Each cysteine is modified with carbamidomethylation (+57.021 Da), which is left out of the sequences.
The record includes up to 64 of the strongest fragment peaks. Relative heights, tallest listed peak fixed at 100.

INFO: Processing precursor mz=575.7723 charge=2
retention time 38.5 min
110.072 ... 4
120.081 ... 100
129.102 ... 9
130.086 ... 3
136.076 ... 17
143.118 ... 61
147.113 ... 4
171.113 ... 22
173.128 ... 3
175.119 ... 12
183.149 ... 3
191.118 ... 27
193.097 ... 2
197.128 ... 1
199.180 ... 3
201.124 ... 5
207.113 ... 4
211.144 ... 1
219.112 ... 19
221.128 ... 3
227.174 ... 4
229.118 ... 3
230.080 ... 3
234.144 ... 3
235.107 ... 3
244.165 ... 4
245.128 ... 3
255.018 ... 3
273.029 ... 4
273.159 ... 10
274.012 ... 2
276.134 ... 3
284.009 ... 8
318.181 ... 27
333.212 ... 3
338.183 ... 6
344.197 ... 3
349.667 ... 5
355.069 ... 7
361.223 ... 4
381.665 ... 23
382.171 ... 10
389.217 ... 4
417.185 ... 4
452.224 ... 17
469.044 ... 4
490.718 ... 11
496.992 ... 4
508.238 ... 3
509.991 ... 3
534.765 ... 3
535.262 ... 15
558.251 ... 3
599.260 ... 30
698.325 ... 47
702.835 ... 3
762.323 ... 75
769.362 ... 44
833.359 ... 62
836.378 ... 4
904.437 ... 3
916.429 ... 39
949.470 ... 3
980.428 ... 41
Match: GIFAYM[Oxidation]NYR (very strong, 99%)
Elemental formula: C53H75N13O14S | Calculated mass: 1149.5277 Da | Bonds covered: 7 of 8 | From protein: Glutamine--fructose-6-phosphate aminotransferase [isomerizing] 2 (GFPT2, O94808) | Observed mass: 1149.530 Da
Matched peaks:
110.072 ... 4 unassigned
120.081 ... 100 imm(F)
129.102 ... 9 unassigned
130.086 ... 3 unassigned
136.076 ... 17 imm(Y)
143.118 ... 61 a2
147.113 ... 4 unassigned
171.113 ... 22 b2
173.128 ... 3 unassigned
175.119 ... 12 y1
183.149 ... 3 unassigned
191.118 ... 27 internal-FA-CO
193.097 ... 2 unassigned
197.128 ... 1 unassigned
199.180 ... 3 unassigned
201.124 ... 5 unassigned
207.113 ... 4 internal-AY-CO
211.144 ... 1 unassigned
219.112 ... 19 internal-FA
221.128 ... 3 unassigned
227.174 ... 4 unassigned
229.118 ... 3 unassigned
230.080 ... 3 unassigned
234.144 ... 3 unassigned
235.107 ... 3 internal-AY
244.165 ... 4 unassigned
245.128 ... 3 unassigned
255.018 ... 3 unassigned
273.029 ... 4 unassigned
273.159 ... 10 unassigned
274.012 ... 2 unassigned
276.134 ... 3 unassigned
284.009 ... 8 unassigned
318.181 ... 27 b3
333.212 ... 3 unassigned
338.183 ... 6 y2
344.197 ... 3 unassigned
349.667 ... 5 y5-CH4SO++
355.069 ... 7 unassigned
361.223 ... 4 a4
381.665 ... 23 y5++
382.171 ... 10 unassigned
389.217 ... 4 b4
417.185 ... 4 y6++
452.224 ... 17 y3
469.044 ... 4 unassigned
490.718 ... 11 y7++
496.992 ... 4 unassigned
508.238 ... 3 unassigned
509.991 ... 3 unassigned
534.765 ... 3 unassigned
535.262 ... 15 y4-CH4SO
558.251 ... 3 unassigned
599.260 ... 30 y4
698.325 ... 47 y5-CH4SO
702.835 ... 3 unassigned
762.323 ... 75 y5
769.362 ... 44 y6-CH4SO
833.359 ... 62 y6
836.378 ... 4 unassigned
904.437 ... 3 unassigned
916.429 ... 39 y7-CH4SO
949.470 ... 3 unassigned
980.428 ... 41 y7

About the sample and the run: Species sampled: Homo sapiens. Which fragmentation method? HCD.